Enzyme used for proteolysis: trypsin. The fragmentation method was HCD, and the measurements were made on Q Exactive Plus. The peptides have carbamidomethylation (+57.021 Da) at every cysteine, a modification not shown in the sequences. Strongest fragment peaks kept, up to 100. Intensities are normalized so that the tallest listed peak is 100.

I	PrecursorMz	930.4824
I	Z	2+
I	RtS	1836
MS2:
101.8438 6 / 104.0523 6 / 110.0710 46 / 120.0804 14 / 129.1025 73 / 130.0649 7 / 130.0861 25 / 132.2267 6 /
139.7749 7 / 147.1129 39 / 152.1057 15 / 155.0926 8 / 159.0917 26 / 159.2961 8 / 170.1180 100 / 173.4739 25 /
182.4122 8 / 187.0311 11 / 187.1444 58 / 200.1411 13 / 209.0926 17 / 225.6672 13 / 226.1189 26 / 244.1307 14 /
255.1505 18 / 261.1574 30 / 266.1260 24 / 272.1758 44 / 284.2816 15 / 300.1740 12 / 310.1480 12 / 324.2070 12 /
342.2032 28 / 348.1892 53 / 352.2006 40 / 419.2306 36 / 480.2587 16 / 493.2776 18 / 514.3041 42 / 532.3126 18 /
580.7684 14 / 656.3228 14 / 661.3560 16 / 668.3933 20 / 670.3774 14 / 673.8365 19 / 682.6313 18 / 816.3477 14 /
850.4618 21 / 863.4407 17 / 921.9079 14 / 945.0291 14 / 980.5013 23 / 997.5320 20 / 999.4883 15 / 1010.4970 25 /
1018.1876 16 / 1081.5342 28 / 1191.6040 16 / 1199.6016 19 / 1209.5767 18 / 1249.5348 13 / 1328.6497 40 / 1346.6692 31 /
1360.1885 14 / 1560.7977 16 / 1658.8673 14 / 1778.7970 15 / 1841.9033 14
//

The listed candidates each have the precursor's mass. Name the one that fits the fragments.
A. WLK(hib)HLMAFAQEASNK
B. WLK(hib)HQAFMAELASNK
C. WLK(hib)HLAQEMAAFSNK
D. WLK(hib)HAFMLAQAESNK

Option B.

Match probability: 0.90
Peaks accounted for: y1 147.1129, y2 261.1574, y3 348.1892, y4 419.2306, y5 532.3126, y6 661.3560, y8 863.4407, y9 1010.4970, y10 1081.5342, y11 1209.5767, y12 1346.6692, y12(2+) 673.8365, y13 1560.7977, b2 300.1740, b3 514.3041, b6 850.4618, b7 997.5320, b9 1199.6016, b10 1328.6497, y1-18 129.1025, y1-17 130.0861, y2-17 244.1307, y11-18 1191.6040, b7-17 980.5013, b10-17(2+) 656.3228, a2 272.1758, int HQ 266.1260, int K(hib)H-28 324.2070, int K(hib)H 352.2006, int K(hib)HQ 480.2587, Imm-M 104.0523, Imm-H 110.0710, Imm-F 120.0804, Imm-W 159.0917